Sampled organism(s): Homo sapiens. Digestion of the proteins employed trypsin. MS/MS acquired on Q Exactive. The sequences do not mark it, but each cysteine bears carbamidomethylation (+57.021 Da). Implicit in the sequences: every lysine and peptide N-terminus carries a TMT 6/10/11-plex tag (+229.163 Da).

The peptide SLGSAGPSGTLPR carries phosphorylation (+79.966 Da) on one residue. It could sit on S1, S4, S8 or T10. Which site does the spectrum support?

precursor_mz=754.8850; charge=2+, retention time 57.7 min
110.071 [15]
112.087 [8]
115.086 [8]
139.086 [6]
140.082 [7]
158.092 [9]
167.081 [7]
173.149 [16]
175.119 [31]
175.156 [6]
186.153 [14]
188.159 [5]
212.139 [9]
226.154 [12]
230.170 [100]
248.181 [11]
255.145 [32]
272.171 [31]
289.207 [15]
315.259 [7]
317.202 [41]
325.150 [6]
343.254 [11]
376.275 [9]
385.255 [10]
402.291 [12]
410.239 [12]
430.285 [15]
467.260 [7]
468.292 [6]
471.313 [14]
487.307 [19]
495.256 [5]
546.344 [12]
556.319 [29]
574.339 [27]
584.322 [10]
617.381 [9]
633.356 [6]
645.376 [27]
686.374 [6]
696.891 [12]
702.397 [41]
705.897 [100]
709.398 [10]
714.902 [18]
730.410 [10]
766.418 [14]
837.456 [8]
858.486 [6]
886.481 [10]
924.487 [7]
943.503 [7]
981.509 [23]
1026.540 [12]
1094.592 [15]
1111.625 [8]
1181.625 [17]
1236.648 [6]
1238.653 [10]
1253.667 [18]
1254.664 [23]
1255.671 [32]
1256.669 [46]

Localized to T10: SLGSAGPSGT[+79.9663]LPR. There is a fit between b8 at 886.481 and b9 at 943.503 and T10, and none between b8 at 886.481 and b9 at 943.503 and S8. The observation of b4 at 574.339, b5 at 645.376 and b6 at 702.397 is consistent with T10 and inconsistent with S4. The ion evidence from b1 at 317.202, b4 at 574.339 and b6 at 702.397 matches a modified T10 and not a modification on S1.

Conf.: near certain, 99%
Identified fragments: 175.119 = y1, 272.171 = y2, 385.255 = y3, 317.202 = b1, 430.285 = b2, 487.307 = b3, 574.339 = b4, 645.376 = b5, 702.397 = b6, 886.481 = b8, 943.503 = b9, 158.092 = y1-17, 255.145 = y2-17, 468.292 = y4-98, 709.398 = y7-98, 766.418 = y8-98, 837.456 = y9-98, 924.487 = y10-98, 981.509 = y11-98, 1094.592 = y12-98, 1026.540 = b10-98, 289.207 = a1, 402.291 = a2, 546.344 = a4, 617.381 = a5, 858.486 = a8, 705.897 = prec-98^2, 112.087 = imm R-17, 230.170 = cleaved tag